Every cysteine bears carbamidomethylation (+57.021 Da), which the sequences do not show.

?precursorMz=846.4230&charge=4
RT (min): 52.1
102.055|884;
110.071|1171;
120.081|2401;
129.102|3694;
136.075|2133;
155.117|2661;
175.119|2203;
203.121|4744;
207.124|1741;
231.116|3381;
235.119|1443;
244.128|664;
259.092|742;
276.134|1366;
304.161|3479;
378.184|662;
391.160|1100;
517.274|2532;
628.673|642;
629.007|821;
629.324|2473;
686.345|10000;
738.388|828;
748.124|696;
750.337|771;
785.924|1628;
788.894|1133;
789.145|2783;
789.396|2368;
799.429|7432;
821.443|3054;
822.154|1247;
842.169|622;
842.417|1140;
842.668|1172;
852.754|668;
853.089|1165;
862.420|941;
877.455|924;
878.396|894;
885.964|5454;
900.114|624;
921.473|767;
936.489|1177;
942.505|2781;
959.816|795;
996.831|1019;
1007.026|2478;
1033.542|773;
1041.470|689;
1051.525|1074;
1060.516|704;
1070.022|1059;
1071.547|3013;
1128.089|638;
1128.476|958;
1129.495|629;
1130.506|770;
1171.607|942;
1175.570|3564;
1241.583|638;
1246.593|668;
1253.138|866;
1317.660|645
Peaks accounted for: 175.119 = y1 +R, 304.161 = y2 +E, 629.324 = y5 +PVE, 686.345 = y6 +G, 799.429 = y7 +L, 936.489 = y8 +H, 1033.542 = y9 +P, 517.274 = y9^2+, 785.924 = y14^2+, 821.443 = y15^2+ +A, 885.964 = y16^2+ +E, 942.505 = y17^2+ +I, 628.673 = y17^3+, 1007.026 = y18^2+ +E, 1071.547 = y19^2+ +E, 1128.089 = y20^2+ +I, 1171.607 = y21^2+ +S, 1253.138 = y22^2+ +Y, 1317.660 = y23^2+ +E, 921.473 = y24^3+ +K, 959.816 = y25^3+ +D, 1051.525 = y27^3+ +FQ, 788.894 = y27^4+, 231.116 = b2 +VM, 378.184 = b3 +F, 1041.470 = b8, 1241.583 = b10 +SI, 750.337 = b12^2+ +EE, 1070.022 = b18^2+, 1175.570 = b20^2+ +PN, 877.455 = y16-17^2+, 203.121 = a2, 842.169 = p-17^4+, 207.124 = PH-28 internal, 235.119 = PH internal, 244.128 = DK internal, 259.092 = EE internal, 276.134 = FQ internal, 391.160 = FQD internal, 102.055 = imm(E), 110.071 = imm(H), 120.081 = imm(F), 136.075 = imm(Y), 629.007 = y17^3+ 13C, 789.145 = y27^4+ 13C, 789.396 = y27^4+ 13C2, 842.417 = p-17^4+ 13C, 842.668 = p-17^4+ 13C2
Leading candidate: VMFQDKEYSIEEIEAGRIPNPHLGPVEER
Probability correct: 0.99
Calculated mass: 3381.6663 Da | Error: -1.0 ppm | Cleavages seen: 22 of 28 | From protein: Dysferlin (DYSF, O75923) | Protein's organism: Homo sapiens

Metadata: This sample is of Homo sapiens origin. Recorded for this sample: material: right atrium biopsy; clinical group: mitral valve regurgitation; fraction: 3. Protease: trypsin. Tandem mass spectra were obtained on Q Exactive by means of HCD fragmentation.